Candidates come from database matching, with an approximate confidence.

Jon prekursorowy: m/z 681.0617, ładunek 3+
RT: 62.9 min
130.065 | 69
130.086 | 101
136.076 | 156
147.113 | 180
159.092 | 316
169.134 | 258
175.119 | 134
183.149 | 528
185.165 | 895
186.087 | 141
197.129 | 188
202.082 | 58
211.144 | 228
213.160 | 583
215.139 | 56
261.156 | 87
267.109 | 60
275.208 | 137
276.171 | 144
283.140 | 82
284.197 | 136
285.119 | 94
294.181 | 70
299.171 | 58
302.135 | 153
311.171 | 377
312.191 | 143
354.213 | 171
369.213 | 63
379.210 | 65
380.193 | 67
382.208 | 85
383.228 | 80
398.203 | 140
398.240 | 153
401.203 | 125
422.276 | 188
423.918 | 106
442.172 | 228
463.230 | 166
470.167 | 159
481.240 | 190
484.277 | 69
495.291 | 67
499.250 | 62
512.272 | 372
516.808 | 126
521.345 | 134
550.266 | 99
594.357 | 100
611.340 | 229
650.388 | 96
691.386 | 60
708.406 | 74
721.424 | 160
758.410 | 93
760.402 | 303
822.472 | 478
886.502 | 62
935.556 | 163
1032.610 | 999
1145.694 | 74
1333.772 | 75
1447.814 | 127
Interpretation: VIANPVNSTIPITAEVFKK
Conf.: 99%
Molecular formula: C94H157N23O27 | Precursor mass error: +0.7 ppm | Share of listed intensity explained: 75% | Protein: Malate dehydrogenase, mitochondrial (MDH2, P40926) | Protein positions: 139-157 | Taxon: Homo sapiens | Order taken from the database: V1-I2, S8-T9
Annotated peaks: 147.11 [y1], 275.21 [y2], 422.28 [y3], 521.35 [y4], 650.39 [y5], 721.42 [y6], 822.47 [y7], 935.56 [y8], 1032.61 [y9], 516.81 [y9^2], 1145.69 [y10], 1333.77 [y12], 1447.81 [y13], 213.16 [b2], 284.20 [b3], 398.24 [b4], 495.29 [b5], 594.36 [b6], 708.41 [b7], 130.09 [y1-17], 185.17 [a2], 169.13 [int. PV-28], 183.15 [int. IP-28], 186.09 [int. AN], 197.13 [int. PV], 202.08 [int. NS], 211.14 [int. IP], 215.14 [int. TI], 276.17 [int. FK], 283.14 [int. ANP], 294.18 [int. TIP-18], 299.17 [int. IAN], 302.14 [int. TAE], 311.17 [int. NPV], 312.19 [int. TIP], 382.21 [int. ANPV], 383.23 [int. PITA], 398.20 [int. PVNS], 401.20 [int. TAEV], 499.25 [int. PVNST], 512.27 [int. PITAE], 611.34 [int. PITAEV]

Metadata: Sampled organism(s): Homo sapiens. The sample: clinical group: histologically normal; time: fetal; material: heart; extract: SDS-PAGE gel protein fractionation; method: gel fractionation, LTQ Orbitrap Velos; fraction: 21. Fragmentation: HCD.